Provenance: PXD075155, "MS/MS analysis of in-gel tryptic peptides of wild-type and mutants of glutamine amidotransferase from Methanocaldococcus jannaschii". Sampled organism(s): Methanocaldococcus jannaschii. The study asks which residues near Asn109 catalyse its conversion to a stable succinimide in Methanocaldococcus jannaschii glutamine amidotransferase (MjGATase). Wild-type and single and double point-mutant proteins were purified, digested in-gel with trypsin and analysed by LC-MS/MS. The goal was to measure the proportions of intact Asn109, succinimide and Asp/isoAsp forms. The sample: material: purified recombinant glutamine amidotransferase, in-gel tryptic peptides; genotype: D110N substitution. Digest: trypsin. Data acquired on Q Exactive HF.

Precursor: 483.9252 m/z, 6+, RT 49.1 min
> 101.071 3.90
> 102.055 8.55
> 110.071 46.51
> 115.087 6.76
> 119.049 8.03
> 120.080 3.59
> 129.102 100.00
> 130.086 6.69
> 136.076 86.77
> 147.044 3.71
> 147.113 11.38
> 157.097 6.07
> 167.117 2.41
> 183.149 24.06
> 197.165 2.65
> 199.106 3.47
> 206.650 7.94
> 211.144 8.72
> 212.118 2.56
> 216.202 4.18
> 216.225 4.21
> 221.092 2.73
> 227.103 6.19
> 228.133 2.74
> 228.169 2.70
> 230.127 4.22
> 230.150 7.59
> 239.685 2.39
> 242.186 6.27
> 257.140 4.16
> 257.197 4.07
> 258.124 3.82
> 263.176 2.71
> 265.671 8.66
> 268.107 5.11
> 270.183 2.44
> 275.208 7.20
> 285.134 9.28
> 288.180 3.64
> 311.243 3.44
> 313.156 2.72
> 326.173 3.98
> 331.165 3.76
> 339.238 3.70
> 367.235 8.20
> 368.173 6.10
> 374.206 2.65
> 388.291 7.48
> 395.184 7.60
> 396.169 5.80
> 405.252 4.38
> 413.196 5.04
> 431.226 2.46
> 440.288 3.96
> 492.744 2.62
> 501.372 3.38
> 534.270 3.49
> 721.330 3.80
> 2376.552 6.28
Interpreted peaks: nothing assigned
Proposed peptide: none found